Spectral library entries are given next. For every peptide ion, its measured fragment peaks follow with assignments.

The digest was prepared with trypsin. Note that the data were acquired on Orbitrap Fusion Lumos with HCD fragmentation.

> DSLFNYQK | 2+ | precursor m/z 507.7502
110.071; I=0.08
115.087; I=0.08
120.082; I=0.15 (Imm-F)
129.102; I=0.12 (y1-H2O)
143.081; I=0.08
147.113; I=0.16 (y1)
173.129; I=0.52
175.073; I=0.20 (a2)
175.118; I=0.07
178.226; I=0.10
185.056; I=0.05 (b2-H2O)
189.087; I=0.06
200.139; I=0.06
201.123; I=0.08
203.066; I=0.14 (b2)
228.135; I=0.07
233.165; I=0.07
234.125; I=0.09
234.148; I=0.05
257.127; I=0.18
258.145; I=0.06 (y2-NH3)
262.118; I=0.10
270.145; I=0.06
273.662; I=0.06
275.171; I=0.08 (y2)
284.161; I=0.10
294.180; I=0.09
298.141; I=0.21 (b3-H2O)
338.181; I=0.05
342.213; I=0.06
349.174; I=0.07
356.724; I=0.18
370.206; I=0.06
375.205; I=0.05 (LFN internal)
403.199; I=0.05
406.719; I=0.06 (y6²⁺)
425.186; I=0.05 (FNY internal)
438.234; I=0.11 (y3)
446.264; I=0.08
471.795; I=0.08
485.252; I=0.11
533.295; I=0.31
552.279; I=0.30 (y4)
598.372; I=0.05
615.389; I=0.06
645.284; I=0.14
646.385; I=0.32
659.347; I=0.06
682.314; I=0.19 (y5-NH3)
699.349; I=1.00 (y5)
701.820; I=0.09
703.356; I=0.06
710.826; I=0.47
712.435; I=0.41
715.403; I=0.05
716.326; I=0.13
759.463; I=0.10
772.434; I=0.12
773.428; I=0.07
812.436; I=0.32 (y6)
817.369; I=0.06
873.507; I=0.13
883.471; I=0.05
1022.520; I=0.05
Confidence in the match: 99%

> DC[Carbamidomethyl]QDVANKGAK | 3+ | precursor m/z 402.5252
112.087; I=0.24
129.102; I=0.73 (y1-H2O)
129.138; I=0.16
130.086; I=0.14 (y1-NH3)
133.062; I=0.77
143.118; I=0.23
147.113; I=0.33 (y1)
159.076; I=0.17
175.118; I=0.45
178.226; I=0.33
181.059; I=0.13
185.081; I=0.13
187.108; I=0.29
201.098; I=0.26
244.091; I=0.14
247.024; I=0.13
262.150; I=0.15
268.884; I=0.27
272.171; I=0.16
275.171; I=0.33 (y3)
276.066; I=0.24 (b2)
290.866; I=0.23
293.040; I=0.16
294.676; I=0.23 (y6²⁺)
295.106; I=0.24
301.187; I=0.45
301.222; I=0.21
304.073; I=0.18
304.865; I=0.16
315.205; I=0.26
315.665; I=0.34
319.785; I=0.15
326.132; I=0.16
329.219; I=1.00
331.872; I=0.15
339.795; I=0.25
340.131; I=0.29
344.213; I=0.30 (y7²⁺)
353.804; I=0.18
357.800; I=0.16
358.209; I=0.17
363.804; I=0.19
364.186; I=0.18 (y10³⁺)
368.730; I=0.25
384.855; I=0.30
391.195; I=0.35
404.125; I=0.16 (b3)
409.233; I=0.19
446.780; I=0.44
456.750; I=0.64 (y9-H2O²⁺)
457.246; I=0.81 (y9-NH3²⁺)
460.793; I=0.21
483.296; I=0.34
497.304; I=0.50
502.244; I=0.18
504.306; I=0.18
517.312; I=0.32 (y5)
532.819; I=0.26
545.776; I=0.18 (y10²⁺)
556.280; I=0.16
571.326; I=0.19 (y6-NH3)
588.349; I=0.98 (y6)
687.413; I=0.25 (y7)
1098.118; I=0.15
Confidence in the match: 99%

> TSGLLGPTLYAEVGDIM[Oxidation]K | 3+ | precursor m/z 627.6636
120.080; I=0.17
129.102; I=0.13 (y1-H2O)
136.077; I=0.36 (Imm-Y)
143.118; I=0.15
147.113; I=0.13 (y1)
173.092; I=0.06
178.224; I=0.11
185.164; I=0.13
187.108; I=0.07
215.140; I=0.30
225.124; I=0.11
226.156; I=0.08
233.165; I=0.14
235.107; I=0.10
238.119; I=0.09
243.134; I=0.06
261.161; I=0.11
272.172; I=0.14
294.148; I=0.09 (y2)
300.157; I=0.12
331.196; I=0.08
367.234; I=0.19
385.245; I=0.10
407.233; I=0.07 (y3)
472.282; I=0.07 (b5)
515.286; I=0.13 (y5-CH4SO)
522.259; I=0.07 (y4)
527.353; I=0.27
574.302; I=0.06
579.283; I=0.27 (y5)
614.355; I=0.09 (y6-CH4SO)
656.401; I=0.19
664.575; I=0.08
678.352; I=0.19 (y6)
679.621; I=0.08
694.414; I=0.06
695.408; I=0.07
700.392; I=0.06
726.610; I=0.06
727.387; I=0.06
731.384; I=0.13
732.158; I=0.14
732.397; I=0.14
743.388; I=0.07
776.888; I=0.10
805.463; I=0.10
807.392; I=0.21 (y7)
814.443; I=0.08
816.443; I=0.25
822.467; I=0.11 (b9-H2O)
834.407; I=0.29
840.482; I=0.18 (b9)
842.481; I=1.00
878.435; I=0.21 (y8)
890.943; I=0.12
905.829; I=0.12
953.964; I=0.07
969.540; I=0.06
975.888; I=0.08
976.196; I=0.11
976.545; I=0.10
1012.582; I=0.43
1031.897; I=0.08
1041.495; I=0.15 (y9)
Confidence in the match: 99%

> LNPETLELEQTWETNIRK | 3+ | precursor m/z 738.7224
110.451; I=0.02
110.498; I=0.03
110.507; I=0.02
159.092; I=0.05 (Imm-W)
178.222; I=0.04
183.114; I=0.14
199.109; I=0.08 (PE-CO internal)
200.140; I=0.08 (a2)
204.087; I=0.04
211.109; I=0.14 (b2-NH3)
227.104; I=0.12 (PE internal)
228.135; I=0.29 (b2)
274.092; I=0.10
292.104; I=0.02
303.215; I=0.03 (y2)
310.140; I=0.03 (PET-H2O internal)
316.131; I=0.02 (WE internal)
328.151; I=0.08 (PET internal)
366.138; I=0.03
441.235; I=0.03 (PETL internal)
473.760; I=0.02 (y7²⁺)
521.258; I=0.03
570.282; I=0.08 (PETLE internal)
588.314; I=0.03 (y9²⁺)
631.392; I=0.08 (y5)
652.836; I=0.05 (y10²⁺)
657.010; I=0.16
663.012; I=0.65 (y16³⁺)
663.216; I=0.03
663.478; I=0.02
683.357; I=0.06
701.025; I=0.04 (y17³⁺)
709.378; I=0.09 (y11²⁺)
732.456; I=0.02
760.434; I=0.11 (y6)
765.398; I=0.02
773.900; I=0.15 (y12²⁺)
812.407; I=0.05
820.011; I=0.05
821.426; I=0.02
830.442; I=0.11 (y13²⁺)
871.961; I=0.03 (y14-H2O²⁺)
872.472; I=0.07
880.966; I=0.36 (y14²⁺)
921.456; I=0.03
936.471; I=0.03
940.469; I=0.04
945.487; I=0.13 (y15²⁺)
946.505; I=0.18 (y7)
985.007; I=0.05 (y16-H2O²⁺)
985.512; I=0.07 (y16-H2O²⁺ iso1)
994.016; I=1.00 (y16²⁺)
1017.588; I=0.04
1023.491; I=0.03
1041.510; I=0.04
1042.529; I=0.02 (y17-NH3²⁺)
1047.560; I=0.12 (y8)
1051.515; I=0.02
1158.607; I=0.02
1175.618; I=0.07 (y9)
1304.659; I=0.07 (y10)
1305.680; I=0.06
1417.753; I=0.05 (y11)
1546.801; I=0.04 (y12)
Confidence in the match: 99%